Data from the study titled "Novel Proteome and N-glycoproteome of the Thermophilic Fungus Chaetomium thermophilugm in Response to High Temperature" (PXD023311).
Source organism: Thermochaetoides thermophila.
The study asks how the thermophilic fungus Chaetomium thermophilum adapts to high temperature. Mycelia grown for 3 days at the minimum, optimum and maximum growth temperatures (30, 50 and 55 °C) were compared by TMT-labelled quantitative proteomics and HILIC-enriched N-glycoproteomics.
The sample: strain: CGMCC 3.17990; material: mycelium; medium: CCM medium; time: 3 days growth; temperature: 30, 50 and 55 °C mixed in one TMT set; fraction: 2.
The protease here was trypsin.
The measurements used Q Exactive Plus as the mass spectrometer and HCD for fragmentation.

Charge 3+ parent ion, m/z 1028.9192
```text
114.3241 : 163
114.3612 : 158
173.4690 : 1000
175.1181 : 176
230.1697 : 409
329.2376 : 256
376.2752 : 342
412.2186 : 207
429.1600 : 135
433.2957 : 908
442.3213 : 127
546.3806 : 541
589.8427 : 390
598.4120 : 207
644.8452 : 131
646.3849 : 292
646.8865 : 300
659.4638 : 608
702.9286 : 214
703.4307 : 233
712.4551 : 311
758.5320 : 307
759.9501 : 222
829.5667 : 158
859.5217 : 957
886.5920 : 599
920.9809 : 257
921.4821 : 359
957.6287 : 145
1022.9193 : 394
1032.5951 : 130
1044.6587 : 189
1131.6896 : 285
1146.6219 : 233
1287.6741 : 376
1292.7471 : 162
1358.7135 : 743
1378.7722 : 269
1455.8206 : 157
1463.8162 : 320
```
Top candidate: [TMT6plex]-ALALNFPSEDAPSVQALSSAGAVILGK[TMT6plex] (prob. 0.99)
Modified residues: a TMT 6/10/11-plex tag on the N-terminus and a TMT 6/10/11-plex tag on K27
Formula: C133[13C]8H232N32[15N]2O42
Calculated monoisotopic mass: 3083.7272 Da
Error: +2.8 ppm
Explained intensity: 58%
Backbone bonds with an ion: 15 of 26
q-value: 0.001
Source protein: Amidase domain-containing protein (CTHT_0012500, G0S165)
Location: 127-153
Taxon: Chaetomium thermophilum
Neutral mass: 3083.736 Da
Residues the ladder does not order: A1-L4, P7-D10, P12-L17
Ion assignments: 230.17 is intact tag, 376.28 is y1, 412.22 is PSVQ internal, 429.16 is PSED internal, 433.30 is y2, 546.38 is y3, 598.41 is b4, 659.46 is y4, 712.46 is b5, 758.53 is y5, 829.57 is y6, 859.52 is b6, 886.59 is y7, 957.63 is y8, 1022.92 is precursor-H2O+++, 1044.66 is y9, 1131.69 is y10, 1287.67 is b10, 1358.71 is b11